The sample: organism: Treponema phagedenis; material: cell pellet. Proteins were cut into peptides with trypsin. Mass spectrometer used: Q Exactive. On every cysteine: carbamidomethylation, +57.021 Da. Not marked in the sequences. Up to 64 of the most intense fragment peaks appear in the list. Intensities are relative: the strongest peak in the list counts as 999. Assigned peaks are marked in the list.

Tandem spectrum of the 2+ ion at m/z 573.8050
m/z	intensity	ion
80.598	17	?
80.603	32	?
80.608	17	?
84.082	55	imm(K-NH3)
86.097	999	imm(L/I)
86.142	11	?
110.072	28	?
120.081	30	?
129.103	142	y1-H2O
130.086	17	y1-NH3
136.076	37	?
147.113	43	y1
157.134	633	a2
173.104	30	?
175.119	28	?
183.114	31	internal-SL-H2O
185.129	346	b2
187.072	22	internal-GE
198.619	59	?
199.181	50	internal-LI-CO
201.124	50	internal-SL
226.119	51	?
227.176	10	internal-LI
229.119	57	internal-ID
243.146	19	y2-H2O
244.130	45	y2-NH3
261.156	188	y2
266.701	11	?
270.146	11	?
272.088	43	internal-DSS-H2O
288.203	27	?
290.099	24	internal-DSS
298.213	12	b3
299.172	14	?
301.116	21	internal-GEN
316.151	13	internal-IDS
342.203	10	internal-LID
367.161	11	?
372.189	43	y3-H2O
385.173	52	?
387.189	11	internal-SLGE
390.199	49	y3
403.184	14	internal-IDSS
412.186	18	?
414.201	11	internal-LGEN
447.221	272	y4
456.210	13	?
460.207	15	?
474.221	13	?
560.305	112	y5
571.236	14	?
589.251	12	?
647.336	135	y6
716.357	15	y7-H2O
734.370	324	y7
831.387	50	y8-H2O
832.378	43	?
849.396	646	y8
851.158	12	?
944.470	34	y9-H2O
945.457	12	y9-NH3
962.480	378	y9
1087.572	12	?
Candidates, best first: {"ALIDSSLGENK": "confident, 99%"}
Modifications: none
Chemical formula: C48H83N13O19
Mass error: +2.3 ppm
Intensity explained: 89%
Cleavages seen: 9 of 10
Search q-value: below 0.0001